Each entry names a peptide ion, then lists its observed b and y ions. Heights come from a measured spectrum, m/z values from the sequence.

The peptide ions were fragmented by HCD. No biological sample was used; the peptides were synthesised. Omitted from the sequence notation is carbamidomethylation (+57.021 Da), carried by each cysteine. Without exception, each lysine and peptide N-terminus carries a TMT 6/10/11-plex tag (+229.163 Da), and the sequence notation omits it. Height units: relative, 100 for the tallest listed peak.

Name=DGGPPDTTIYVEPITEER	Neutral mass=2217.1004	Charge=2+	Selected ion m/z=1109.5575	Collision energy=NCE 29
[175.119,26%] <y1>
[304.162,33%] <y2>
[345.197,46%] <b1>
[402.219,19%] <b2>
[433.204,4%] <y3>
[459.240,52%] <b3>
[534.252,13%] <y4>
[556.293,18%] <b4>
[647.336,2%] <y5>
[653.346,3%] <b5>
[744.389,97%] <y6>
[768.373,100%] <b6>
[869.420,13%] <b7>
[873.431,26%] <y7>
[880.441,33%] <y15^2>
[970.468,18%] <b8>
[972.500,18%] <y8>
[1083.552,32%] <b9>
[1135.563,39%] <y9>
[1246.615,30%] <b10>
[1248.647,17%] <y10>
[1345.684,32%] <b11>
[1349.695,17%] <y11>
[1450.742,83%] <y12>
[1474.726,62%] <b12>
[1565.769,8%] <y13>
[1662.822,16%] <y14>
[1684.863,6%] <b14>
[1759.875,23%] <y15>
[1816.896,10%] <y16>
[1873.918,31%] <y17>
[1914.953,5%] <b16>
//

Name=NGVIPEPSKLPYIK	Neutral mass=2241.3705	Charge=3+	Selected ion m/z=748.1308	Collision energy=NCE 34
[344.213,8%] <b1>
[376.276,18%] <y1>
[401.235,7%] <b2>
[489.360,8%] <y2>
[500.303,28%] <b3>
[610.413,5%] <y6^2>
[613.387,40%] <b4>
[652.423,3%] <y3>
[690.916,26%] <b9^2>
[702.455,56%] <y8^2>
[747.458,100%] <b10^2>
[749.476,54%] <y4>
[766.976,2%] <y9^2>
[815.503,45%] <y10^2>
[839.482,15%] <b6>
[862.560,7%] <y5>
[872.045,10%] <y11^2>
[877.516,6%] <b12^2>
[934.058,3%] <b13^2>
[950.090,4%] <y13^2>
[1403.903,1%] <y8>
[1493.909,1%] <b10>
//

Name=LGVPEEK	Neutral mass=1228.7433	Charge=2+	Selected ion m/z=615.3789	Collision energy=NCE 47
[343.254,34%] <b1>
[376.276,22%] <y1>
[400.276,100%] <b2>
[499.344,22%] <b3>
[505.318,16%] <y2>
[634.361,6%] <y3>
[725.440,2%] <b5>
[731.414,36%] <y4>
[830.482,1%] <y5>
[887.504,3%] <y6>
//